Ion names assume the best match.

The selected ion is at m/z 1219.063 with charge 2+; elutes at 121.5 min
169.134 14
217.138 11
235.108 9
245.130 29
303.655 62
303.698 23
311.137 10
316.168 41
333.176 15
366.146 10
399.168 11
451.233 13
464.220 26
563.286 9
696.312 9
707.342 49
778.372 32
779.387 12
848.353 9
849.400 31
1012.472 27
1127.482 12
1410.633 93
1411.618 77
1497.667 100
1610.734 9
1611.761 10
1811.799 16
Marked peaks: y14 (1497.667) | y13 (1410.633) | y7 (707.342) | b3 (316.168) | y8 (778.372) | y9 (849.400) | b2 (245.130) | y10 (1012.472) | y4 (464.220) | y17 (1811.799) | y3 (333.176) | y11 (1127.482) | a2 (217.138) | int(MAY) (366.146) | int(YF) (311.137) | y15 (1610.734) | y5 (563.286) | int(AY) (235.108)
Possible peptides: {"LMAYFSNISPWDYAAGSVMGEK": "very strong"}
Modifications: none; Formula: C111H161N25O33S2; Share of listed intensity explained: 69%; Backbone bonds with an ion: 14 of 21; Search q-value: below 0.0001; Source protein: Inositol monophosphatase family protein (IGS65_002575, A0AAX1K3Q8); Residues: 194-215

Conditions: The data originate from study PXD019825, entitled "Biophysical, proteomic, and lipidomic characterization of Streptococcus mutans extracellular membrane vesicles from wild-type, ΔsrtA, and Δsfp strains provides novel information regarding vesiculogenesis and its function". Biological source: Streptococcus mutans serotype C. Streptococcus mutans wild type and deletion mutants of sortase A and the 4'-phosphopantetheinyl transferase Sfp were compared. These runs are the proteomes of cytoplasmic membrane preparations from each strain. The design tests how the gene deletions change the membrane proteome. The sample: material: cytoplasmic membrane; medium: Terleckyj defined medium; genotype: wild type. Proteolytic enzyme: trypsin. Instrument | Q Exactive HF.